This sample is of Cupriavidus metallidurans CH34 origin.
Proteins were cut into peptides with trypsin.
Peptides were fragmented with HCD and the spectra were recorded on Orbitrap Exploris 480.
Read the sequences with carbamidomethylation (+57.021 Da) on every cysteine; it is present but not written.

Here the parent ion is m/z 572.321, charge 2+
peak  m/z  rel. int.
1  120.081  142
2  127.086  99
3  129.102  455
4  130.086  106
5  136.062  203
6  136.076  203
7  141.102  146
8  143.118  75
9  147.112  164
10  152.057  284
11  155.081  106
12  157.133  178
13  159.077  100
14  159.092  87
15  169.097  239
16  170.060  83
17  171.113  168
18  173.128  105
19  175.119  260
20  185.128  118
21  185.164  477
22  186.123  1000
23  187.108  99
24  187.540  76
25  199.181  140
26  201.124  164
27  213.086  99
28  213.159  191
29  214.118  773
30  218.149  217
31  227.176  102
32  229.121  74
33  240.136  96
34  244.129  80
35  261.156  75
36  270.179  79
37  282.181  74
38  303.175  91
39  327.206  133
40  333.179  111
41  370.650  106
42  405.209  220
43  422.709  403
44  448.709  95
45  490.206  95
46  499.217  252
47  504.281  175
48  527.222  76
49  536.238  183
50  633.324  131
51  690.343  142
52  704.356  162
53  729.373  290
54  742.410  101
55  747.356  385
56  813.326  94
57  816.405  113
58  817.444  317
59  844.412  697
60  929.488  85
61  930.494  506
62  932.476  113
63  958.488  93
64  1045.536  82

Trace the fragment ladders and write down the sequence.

Charge 2+ and m/z 572.321 put the neutral mass of the precursor at 1142.627 Da.

y ions: C-terminus first, starting mass water plus a proton (19.018):
y1 147.112: +128.094 = K
y2 261.156: +114.044 = N
y4 405.209: +144.053 = a mass that would fit G + S
y5 504.281: +99.072 = V
y6 633.324: +129.043 = E
y7 704.356: +71.032 = A
y8 817.444: +113.088 = L/I
Remaining mass between the last y ion and MH+: 326.19 = an unresolved gap

The b-ion series, read from the N-terminus, with a start of 1.007 (one proton):
b2 214.118: +213.111 = a mass that would fit G + R, or N + V
b3 327.206: +113.088 = L/I

Putting the steps together: <gap 213.111>LLAEV<gap 144.053>NK. This is not a full sequence. Mass does not tell L from I, so L stands for either.

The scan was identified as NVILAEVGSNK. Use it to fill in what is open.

213.111 = NV (calculated 213.111)
144.053 = GS (calculated 144.053)
Calculated mass 1142.630 Da; observed 1142.627 Da.

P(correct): 99%
Fragment ions: 147.112 is y1, 261.156 is y2, 405.209 is y4, 504.281 is y5, 633.324 is y6, 704.356 is y7, 817.444 is y8, 214.118 is b2, 327.206 is b3, 129.102 is y1-H2O, 130.086 is y1-NH3, 244.129 is y2-NH3, 186.123 is a2